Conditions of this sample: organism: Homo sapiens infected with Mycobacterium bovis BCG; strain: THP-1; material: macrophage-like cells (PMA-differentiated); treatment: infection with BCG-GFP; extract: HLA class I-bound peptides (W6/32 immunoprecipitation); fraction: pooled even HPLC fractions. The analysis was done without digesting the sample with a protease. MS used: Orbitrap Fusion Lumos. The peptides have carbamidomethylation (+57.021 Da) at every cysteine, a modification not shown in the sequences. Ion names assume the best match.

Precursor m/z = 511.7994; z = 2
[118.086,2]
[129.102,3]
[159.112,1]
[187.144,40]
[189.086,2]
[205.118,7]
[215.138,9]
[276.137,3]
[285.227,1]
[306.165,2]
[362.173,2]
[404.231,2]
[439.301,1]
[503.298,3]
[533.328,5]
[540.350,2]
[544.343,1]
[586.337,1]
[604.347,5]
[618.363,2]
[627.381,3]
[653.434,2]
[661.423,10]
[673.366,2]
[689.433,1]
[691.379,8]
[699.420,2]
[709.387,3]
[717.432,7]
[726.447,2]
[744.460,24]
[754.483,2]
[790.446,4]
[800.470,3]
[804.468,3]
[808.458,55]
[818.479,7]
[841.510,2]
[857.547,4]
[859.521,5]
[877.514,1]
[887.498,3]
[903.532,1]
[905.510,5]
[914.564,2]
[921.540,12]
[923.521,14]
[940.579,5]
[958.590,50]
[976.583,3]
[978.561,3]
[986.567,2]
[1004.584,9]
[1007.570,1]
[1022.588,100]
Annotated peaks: 118.09 -> y1 +V, 205.12 -> y2 +S, 306.17 -> y3 +T, 533.33 -> y5 +KV, 661.42 -> y6 +K, 808.46 -> y7 +M(ox), 921.54 -> y8 +I, 215.14 -> b2 +TI, 362.17 -> b3 +M(ox), 618.36 -> b5 +KK, 717.43 -> b6 +V, 818.48 -> b7 +T, 905.51 -> b8 +S, 744.46 -> y7-CH4SO, 790.45 -> y7-H2O, 857.55 -> y8-CH4SO, 903.53 -> y8-H2O, 653.43 -> b6-CH4SO, 699.42 -> b6-H2O, 754.48 -> b7-CH4SO, 800.47 -> b7-H2O, 841.51 -> b8-CH4SO, 887.50 -> b8-H2O, 187.14 -> a2, 689.43 -> a6, 877.51 -> a8, 1022.59 -> parent, 404.23 -> int M(ox)KK, 503.30 -> int M(ox)KKV
First choice: TIM(ox)KKVTSV
Reliability: 99%
Chemical formula: C44H83N11O14S; Calculated mass: 1021.5842 Da; Error: +0.1 ppm; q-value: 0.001; Source protein: Sialate O-acetylesterase (SIAE, Q9HAT2); Order not shown by the fragments: none